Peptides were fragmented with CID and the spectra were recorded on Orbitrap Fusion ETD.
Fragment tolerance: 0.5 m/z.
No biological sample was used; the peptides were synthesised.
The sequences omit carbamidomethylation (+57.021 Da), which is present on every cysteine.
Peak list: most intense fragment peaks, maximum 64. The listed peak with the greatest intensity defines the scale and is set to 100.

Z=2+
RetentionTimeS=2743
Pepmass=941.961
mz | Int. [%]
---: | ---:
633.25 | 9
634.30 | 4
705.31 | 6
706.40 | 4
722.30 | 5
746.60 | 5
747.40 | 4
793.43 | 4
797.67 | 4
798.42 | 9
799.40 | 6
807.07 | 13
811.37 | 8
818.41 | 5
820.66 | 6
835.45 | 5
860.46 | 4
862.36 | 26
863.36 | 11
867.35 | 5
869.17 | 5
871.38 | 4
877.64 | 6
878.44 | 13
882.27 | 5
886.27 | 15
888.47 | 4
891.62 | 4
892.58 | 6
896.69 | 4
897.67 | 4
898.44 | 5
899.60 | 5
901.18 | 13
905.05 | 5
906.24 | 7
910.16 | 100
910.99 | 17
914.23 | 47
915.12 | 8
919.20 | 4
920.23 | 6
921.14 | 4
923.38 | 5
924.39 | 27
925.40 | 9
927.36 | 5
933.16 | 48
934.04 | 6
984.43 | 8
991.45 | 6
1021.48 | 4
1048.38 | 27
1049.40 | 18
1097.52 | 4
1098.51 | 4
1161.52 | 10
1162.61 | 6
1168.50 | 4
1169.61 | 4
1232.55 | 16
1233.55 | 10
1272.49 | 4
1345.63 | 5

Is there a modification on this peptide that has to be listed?
Yep: oxidation on M13.

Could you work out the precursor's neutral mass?
1881.907 Da; that is (m/z − 1.00728) times 2.

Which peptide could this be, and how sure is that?
1) ENFFIALGEPKWM(+15.99)ER (98%)

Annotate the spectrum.
862.36 = y6; 991.45 = y7; 1048.38 = y8; 1161.52 = y9; 1232.55 = y10; 1345.63 = y11; 722.30 = b6; 835.45 = b7; 892.58 = b8; 1021.48 = b9; 633.25 = b5-H2O; 705.31 = b6-NH3; 818.41 = b7-NH3; 933.16 = parent-H2O++; 863.36 = y6 iso1; 1049.40 = y8 iso1; 1162.61 = y9 iso1; 1233.55 = y10 iso1

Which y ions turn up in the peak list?
y6, y7, y8, y9, y10 and y11.

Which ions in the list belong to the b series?
b6, b7, b8 and b9.

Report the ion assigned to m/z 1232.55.
The peak at m/z 1232.55 is assigned to y10, which represents the last 10 residues (ALGEPKWMER), charge 1+.